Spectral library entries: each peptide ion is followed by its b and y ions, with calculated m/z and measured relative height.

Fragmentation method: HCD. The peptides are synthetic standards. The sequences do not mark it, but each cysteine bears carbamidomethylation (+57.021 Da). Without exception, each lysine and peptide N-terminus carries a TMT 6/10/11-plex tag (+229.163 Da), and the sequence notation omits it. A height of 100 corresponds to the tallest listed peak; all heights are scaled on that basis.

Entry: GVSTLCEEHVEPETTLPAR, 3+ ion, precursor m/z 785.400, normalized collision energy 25
175.119 6 y1+
343.209 12 y3+
621.803 100 b9++
625.330 24 y11++
658.388 6 y6+
671.337 59 b10++
687.424 12 b5+
689.852 6 y12++
735.858 100 b11++
847.455 6 b6+
884.484 88 y8+
976.497 18 b7+
1013.526 65 y9+
1105.540 35 b8+
1112.595 29 y10+

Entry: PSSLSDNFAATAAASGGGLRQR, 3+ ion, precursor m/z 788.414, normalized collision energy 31
175.119 15 y1+
303.178 6 y2+
414.255 5 b2+
451.252 5 y9++
486.770 6 y10++
501.287 9 b3+
522.289 4 y11++
572.813 8 y12++
608.331 7 y13++
614.371 18 b4+
643.850 5 y14++
701.403 11 b5+
717.384 5 y15++
743.427 9 y7+
774.406 100 y16++
816.430 48 b6+
830.459 15 y8+
831.919 6 y17++
875.435 18 y18++
901.496 17 y9+
930.473 54 b7+
931.977 11 y19++
972.533 18 y10+
975.493 19 y20++
1019.009 15 y21++
1031.032 12 b20++
1043.570 11 y11+
1077.541 16 b8+
1095.061 29 b21++
1144.618 8 y12+
1148.578 17 b9+
1215.655 7 y13+
1219.616 11 b10+

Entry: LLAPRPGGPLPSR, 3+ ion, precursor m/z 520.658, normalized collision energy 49
175.119 73 y1+
262.151 5 y2+
343.254 100 b1+
359.204 34 y3+
390.722 4 y8++
390.768 8 b5++
439.295 2 b6++
456.338 98 b2+
467.805 2 b7++
472.288 5 y4+
496.316 32 b8++
517.299 2 y10++
527.375 76 b3+
544.843 6 b9++
552.817 2 y11++
569.341 11 y5+
601.385 1 b10++
609.359 4 y12++
626.362 11 y6+
683.383 24 y7+
780.436 44 y8+

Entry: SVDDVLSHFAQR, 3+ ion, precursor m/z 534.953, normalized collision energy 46
175.119 14 y1+
303.178 3 y2+
317.202 9 b1+
329.675 5 y5++
374.215 11 y3+
416.271 8 b2+
521.283 24 y4+
531.298 22 b3+
646.325 100 b4+
658.342 8 y5+
745.374 25 y6+
858.477 6 b6+
945.509 1 b7+

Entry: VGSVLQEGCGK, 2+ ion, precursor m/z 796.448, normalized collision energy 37
329.239 62 b1+
376.276 100 y1+
386.260 30 b2+
433.297 35 y2+
473.292 69 b3+
572.361 76 b4+
593.328 24 y3+
632.332 4 y10++
650.349 93 y4+
685.445 57 b5+
779.392 63 y5+
813.503 45 b6+
907.451 56 y6+
942.546 44 b7+
999.567 13 b8+
1020.535 53 y7+
1119.603 18 y8+
1159.598 10 b9+
1206.635 16 y9+
1216.619 10 b10+
1263.656 69 y10+